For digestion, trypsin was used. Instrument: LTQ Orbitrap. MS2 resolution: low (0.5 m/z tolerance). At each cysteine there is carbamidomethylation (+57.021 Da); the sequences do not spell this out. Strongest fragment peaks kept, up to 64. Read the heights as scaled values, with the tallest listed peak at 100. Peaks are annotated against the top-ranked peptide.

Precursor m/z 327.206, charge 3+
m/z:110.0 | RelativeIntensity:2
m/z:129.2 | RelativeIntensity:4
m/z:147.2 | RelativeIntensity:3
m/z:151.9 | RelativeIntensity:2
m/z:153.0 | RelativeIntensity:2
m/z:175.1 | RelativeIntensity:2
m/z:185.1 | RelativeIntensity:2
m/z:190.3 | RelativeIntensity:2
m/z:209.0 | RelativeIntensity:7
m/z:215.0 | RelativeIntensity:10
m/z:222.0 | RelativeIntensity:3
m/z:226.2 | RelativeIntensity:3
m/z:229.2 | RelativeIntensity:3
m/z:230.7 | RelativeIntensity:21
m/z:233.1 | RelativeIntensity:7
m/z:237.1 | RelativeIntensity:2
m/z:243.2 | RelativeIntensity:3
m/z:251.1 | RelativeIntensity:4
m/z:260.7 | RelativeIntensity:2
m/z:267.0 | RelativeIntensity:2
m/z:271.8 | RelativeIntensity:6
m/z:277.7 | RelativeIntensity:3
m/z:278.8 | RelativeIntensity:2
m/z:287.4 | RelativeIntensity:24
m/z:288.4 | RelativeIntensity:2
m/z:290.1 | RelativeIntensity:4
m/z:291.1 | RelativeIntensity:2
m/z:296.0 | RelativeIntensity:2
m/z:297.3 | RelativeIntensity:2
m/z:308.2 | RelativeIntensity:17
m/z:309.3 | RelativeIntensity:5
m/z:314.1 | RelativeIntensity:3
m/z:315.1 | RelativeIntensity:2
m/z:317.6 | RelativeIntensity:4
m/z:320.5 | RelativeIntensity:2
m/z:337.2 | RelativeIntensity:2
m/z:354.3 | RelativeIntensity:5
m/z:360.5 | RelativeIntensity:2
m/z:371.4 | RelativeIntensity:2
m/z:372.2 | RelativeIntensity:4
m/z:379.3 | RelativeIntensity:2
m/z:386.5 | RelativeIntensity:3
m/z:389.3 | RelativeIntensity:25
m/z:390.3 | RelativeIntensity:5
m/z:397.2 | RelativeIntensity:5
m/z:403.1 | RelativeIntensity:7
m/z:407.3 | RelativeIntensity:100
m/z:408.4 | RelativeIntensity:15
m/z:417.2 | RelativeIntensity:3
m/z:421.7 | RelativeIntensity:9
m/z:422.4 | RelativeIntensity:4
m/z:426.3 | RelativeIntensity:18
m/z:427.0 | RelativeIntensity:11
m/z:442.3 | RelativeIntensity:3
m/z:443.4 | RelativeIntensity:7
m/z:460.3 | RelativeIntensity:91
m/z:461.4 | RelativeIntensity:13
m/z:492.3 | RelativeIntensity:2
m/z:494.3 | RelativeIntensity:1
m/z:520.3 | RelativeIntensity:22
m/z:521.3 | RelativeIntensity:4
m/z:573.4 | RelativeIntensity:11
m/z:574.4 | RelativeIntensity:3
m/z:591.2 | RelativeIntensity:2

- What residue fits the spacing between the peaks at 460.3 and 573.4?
  The gap equals 113.1 and corresponds to leucine or isoleucine (L/I), which has a residue mass of 113.1.

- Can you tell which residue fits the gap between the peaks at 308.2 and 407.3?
  Spacing 99.1 -> valine (V), residue mass 99.1.

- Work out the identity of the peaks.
  147.2 [y1 +K] | 389.3 [y3 +NK] | 460.3 [y4 +A] | 230.7 [y4(2+)] | 573.4 [y5 +I] | 421.7 [y8(2+) +AVV] | 209.0 [b2 +HA] | 308.2 [b3 +V] | 407.3 [b4 +V] | 520.3 [b5 +I] | 260.7 [b5(2+)] | 372.2 [y3-NH3] | 287.4 [y5(2+) or b6-H2O(2+)] | 390.3 [y3+i] | 408.4 [b4+i] | 461.4 [y4+i] | 521.3 [b5+i] | 574.4 [y5+i]

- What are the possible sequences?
  HAVVIANKK
How sure: 99%
Competing matches: none

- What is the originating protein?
  Coatomer subunit alpha-1 (Os03g0711400, Q9AUR8), residues 511 to 519 (shared; other genes: 2).